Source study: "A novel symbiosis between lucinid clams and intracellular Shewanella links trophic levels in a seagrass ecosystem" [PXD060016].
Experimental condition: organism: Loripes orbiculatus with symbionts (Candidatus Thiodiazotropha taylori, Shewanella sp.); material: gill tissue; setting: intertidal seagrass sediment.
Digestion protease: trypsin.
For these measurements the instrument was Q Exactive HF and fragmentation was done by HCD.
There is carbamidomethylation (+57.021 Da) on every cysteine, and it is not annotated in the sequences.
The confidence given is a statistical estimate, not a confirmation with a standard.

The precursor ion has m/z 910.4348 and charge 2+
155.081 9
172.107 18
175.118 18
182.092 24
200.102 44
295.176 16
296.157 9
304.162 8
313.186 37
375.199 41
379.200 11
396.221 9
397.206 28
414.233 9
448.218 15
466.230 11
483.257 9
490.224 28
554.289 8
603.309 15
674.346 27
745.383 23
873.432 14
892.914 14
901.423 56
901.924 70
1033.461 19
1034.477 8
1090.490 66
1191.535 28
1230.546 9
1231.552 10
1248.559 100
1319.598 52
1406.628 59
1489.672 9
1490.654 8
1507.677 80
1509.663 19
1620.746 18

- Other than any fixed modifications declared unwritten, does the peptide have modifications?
  Modifications to report: none.

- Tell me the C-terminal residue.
  R = arginine.

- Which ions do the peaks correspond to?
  {"y1 +R": 175.118, "y2 +E": 304.162, "y3 +A": 375.199, "y4 +D": 490.224, "y5 +L": 603.309, "y6 +A": 674.346, "y7 +A": 745.383, "y8 +Q": 873.432, "y9 +C": 1033.461, "y10 +G": 1090.490, "y11 +T": 1191.535, "y12 +G": 1248.559, "y13 +A": 1319.598, "y14 +S": 1406.628, "y15 +T": 1507.677, "y16 +I": 1620.746, "b2 +QA": 200.102, "b3 +I": 313.186, "b4 +T": 414.233, "y12-H2O": 1230.546, "y12-NH3": 1231.552, "y15-H2O": 1489.672, "y15-NH3": 1490.654, "b2-H2O": 182.092, "b3-H2O": 295.176, "b3-NH3": 296.157, "b4-H2O": 396.221, "b4-NH3": 397.206, "b5-H2O": 483.257, "b6-H2O": 554.289, "a2": 172.107, "p-H2O++": 901.423, "p-NH3++": 901.924}

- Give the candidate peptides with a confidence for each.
  QAITSAGTGCQAALDAER - 0.99

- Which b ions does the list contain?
  b2, b3 and b4.

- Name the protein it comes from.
  Thioredoxin reductase (trxB, A0A9E4KB10, Candidatus Thiodiazotropha), residues 294 to 311.